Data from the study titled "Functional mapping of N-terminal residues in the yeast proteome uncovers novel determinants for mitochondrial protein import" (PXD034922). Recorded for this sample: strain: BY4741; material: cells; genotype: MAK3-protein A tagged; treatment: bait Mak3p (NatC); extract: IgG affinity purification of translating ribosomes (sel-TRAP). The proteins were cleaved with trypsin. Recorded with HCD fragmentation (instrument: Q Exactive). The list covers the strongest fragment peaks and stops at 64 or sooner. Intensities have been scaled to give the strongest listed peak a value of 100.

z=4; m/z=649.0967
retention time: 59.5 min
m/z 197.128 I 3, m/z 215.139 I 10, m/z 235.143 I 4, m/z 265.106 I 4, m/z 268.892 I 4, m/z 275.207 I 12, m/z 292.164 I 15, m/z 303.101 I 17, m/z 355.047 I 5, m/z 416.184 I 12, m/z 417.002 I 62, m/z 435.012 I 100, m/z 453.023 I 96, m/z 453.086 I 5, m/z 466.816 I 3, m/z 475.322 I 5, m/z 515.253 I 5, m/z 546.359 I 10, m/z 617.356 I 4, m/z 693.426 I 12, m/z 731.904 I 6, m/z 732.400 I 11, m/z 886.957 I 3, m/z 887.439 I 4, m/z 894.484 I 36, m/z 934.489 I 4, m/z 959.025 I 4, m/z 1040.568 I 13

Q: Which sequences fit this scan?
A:
#1 [Acetyl]-MEIVYKPLDIRNEEQFASIKK - 99%

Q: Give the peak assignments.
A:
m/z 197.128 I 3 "?", m/z 215.139 I 10 "?", m/z 235.143 I 4 "?", m/z 265.106 I 4 "?", m/z 268.892 I 4 "?", m/z 275.207 I 12 "y2", m/z 292.164 I 15 "?", m/z 303.101 I 17 "b2", m/z 355.047 I 5 "?", m/z 416.184 I 12 "b3", m/z 417.002 I 62 "?", m/z 435.012 I 100 "?", m/z 453.023 I 96 "?", m/z 453.086 I 5 "?", m/z 466.816 I 3 "?", m/z 475.322 I 5 "y4", m/z 515.253 I 5 "b4", m/z 546.359 I 10 "y5", m/z 617.356 I 4 "?", m/z 693.426 I 12 "y6", m/z 731.904 I 6 "y12 2+", m/z 732.400 I 11 "?", m/z 886.957 I 3 "?", m/z 887.439 I 4 "?", m/z 894.484 I 36 "y15 2+", m/z 934.489 I 4 "?", m/z 959.025 I 4 "?", m/z 1040.568 I 13 "?"

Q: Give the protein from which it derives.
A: N-alpha-acetyltransferase 30 (MAK3, Q03503), residues 1 to 21.

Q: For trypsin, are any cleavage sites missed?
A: missed=2; after R11 and K20.

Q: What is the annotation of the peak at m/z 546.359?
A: The peak at m/z 546.359 comes from y5, that is, the last 5 residues (ASIKK), charge 1+.